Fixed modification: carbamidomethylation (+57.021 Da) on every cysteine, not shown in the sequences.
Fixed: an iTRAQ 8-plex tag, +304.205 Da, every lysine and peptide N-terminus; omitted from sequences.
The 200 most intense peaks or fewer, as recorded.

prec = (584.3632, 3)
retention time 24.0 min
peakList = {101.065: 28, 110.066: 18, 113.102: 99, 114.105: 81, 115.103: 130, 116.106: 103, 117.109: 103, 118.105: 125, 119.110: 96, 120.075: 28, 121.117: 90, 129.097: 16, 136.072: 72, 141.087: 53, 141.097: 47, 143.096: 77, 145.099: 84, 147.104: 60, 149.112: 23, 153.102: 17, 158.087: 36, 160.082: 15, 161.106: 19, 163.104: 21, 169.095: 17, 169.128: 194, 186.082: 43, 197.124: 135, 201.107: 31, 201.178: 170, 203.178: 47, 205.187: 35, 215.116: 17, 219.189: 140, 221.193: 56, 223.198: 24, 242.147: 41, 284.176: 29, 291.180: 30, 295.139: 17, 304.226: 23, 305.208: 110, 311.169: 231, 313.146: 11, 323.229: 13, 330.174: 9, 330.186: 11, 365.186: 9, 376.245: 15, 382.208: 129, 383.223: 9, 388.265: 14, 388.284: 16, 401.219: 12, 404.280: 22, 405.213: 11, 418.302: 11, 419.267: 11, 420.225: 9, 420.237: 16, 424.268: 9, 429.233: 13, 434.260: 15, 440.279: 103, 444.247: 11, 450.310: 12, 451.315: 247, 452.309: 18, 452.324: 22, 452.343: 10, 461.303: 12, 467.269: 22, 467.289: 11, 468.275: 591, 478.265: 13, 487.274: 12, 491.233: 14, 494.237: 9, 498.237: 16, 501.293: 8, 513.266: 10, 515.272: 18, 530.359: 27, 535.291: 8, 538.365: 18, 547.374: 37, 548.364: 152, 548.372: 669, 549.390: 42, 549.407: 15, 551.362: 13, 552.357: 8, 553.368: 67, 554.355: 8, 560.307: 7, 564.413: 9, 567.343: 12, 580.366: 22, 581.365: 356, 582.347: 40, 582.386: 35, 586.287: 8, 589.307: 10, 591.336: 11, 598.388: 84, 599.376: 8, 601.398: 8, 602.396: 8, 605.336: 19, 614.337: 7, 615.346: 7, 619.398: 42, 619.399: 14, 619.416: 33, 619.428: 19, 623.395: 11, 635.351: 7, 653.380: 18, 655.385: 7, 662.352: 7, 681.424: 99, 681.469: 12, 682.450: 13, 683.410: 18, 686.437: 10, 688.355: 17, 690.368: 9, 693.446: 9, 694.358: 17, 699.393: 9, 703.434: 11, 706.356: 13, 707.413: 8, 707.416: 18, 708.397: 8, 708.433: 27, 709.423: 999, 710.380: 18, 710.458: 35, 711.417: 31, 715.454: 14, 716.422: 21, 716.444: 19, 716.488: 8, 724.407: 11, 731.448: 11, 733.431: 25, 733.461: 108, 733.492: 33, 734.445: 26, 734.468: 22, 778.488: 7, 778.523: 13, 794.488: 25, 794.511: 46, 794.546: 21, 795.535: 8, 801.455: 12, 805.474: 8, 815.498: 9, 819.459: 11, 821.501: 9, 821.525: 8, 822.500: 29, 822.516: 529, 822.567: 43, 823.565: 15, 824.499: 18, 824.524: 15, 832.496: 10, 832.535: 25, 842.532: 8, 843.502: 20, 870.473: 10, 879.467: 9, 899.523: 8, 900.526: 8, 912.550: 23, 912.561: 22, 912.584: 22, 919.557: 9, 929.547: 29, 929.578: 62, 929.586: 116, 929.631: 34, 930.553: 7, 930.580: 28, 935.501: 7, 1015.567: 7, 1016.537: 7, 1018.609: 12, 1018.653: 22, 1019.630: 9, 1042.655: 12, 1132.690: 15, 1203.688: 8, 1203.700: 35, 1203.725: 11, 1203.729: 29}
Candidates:
* YLQIPVNAPK - 70%
* YLQLPVNAPK - 30%
Fragment assignments for the leading candidate: reporter 113.102; reporter 114.105; reporter 115.103; reporter 116.106; reporter 117.109; reporter 118.105; reporter 119.110; reporter 121.117; internal PVNA 382.208; a1 440.279; y1 451.315; b1 468.275; y2-H2O 530.359; y2 548.372; a2 553.368; b2 581.365; y3-H2O 601.398; y3-NH3 602.396; y3 619.416; a3 681.424; b3 709.423; y4-NH3 716.422; y4 733.461; y4 M+1 734.468; a4 794.511; b4-NH3 805.474; y5-NH3 815.498; b4 822.500; y5 832.535; y6-NH3 912.550; b5 919.557; y6 929.578; y7 1042.655; b7 1132.690; b8 1203.700

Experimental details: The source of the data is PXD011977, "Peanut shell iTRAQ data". Sample organism: Arachis hypogaea. Enzymatic digestion was performed using trypsin. The instrument used was TripleTOF 5600.